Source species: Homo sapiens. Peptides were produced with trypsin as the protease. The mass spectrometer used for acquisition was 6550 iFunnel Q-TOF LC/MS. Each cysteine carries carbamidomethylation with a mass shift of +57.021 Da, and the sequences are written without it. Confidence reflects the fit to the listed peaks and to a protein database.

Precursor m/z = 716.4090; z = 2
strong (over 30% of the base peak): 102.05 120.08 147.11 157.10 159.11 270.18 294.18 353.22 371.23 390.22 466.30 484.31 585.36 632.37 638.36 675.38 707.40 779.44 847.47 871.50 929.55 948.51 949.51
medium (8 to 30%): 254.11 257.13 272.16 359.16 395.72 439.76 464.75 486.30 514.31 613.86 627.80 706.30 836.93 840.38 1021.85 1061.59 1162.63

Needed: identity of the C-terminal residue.
The residue is lysine (K).

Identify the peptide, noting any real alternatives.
{"(carb)-IITLTGPTNAIFK": 0.90}

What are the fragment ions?
| m/z | ion |
|---|---|
| 120.08 | Imm-F |
| 147.11 | y1 |
| 157.10 | b1 |
| 270.18 | b2 |
| 272.16 | int LTG |
| 294.18 | y2 |
| 353.22 | b3-H2O |
| 371.23 | b3 |
| 395.72 | y7++ |
| 466.30 | b4-H2O |
| 484.31 | b4 |
| 585.36 | b5 |
| 638.36 | y12++ |
| 675.38 | y6-H2O |
| 707.40 | precursor-H2O++ |
| 847.47 | y8 |
| 948.51 | y9 |
| 1061.59 | y10 |
| 1162.63 | y11 |

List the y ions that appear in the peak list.
y1, y2, y7, y8, y9, y10, y11 and y12.

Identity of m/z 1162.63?
m/z 1162.63 represents y11, namely the last 11 residues (TLTGPTNAIFK), charge 1+.

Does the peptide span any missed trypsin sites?
No site was missed.

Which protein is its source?
Poly(rC)-binding protein 1 (PCBP1, Q15365), residues 58 to 70.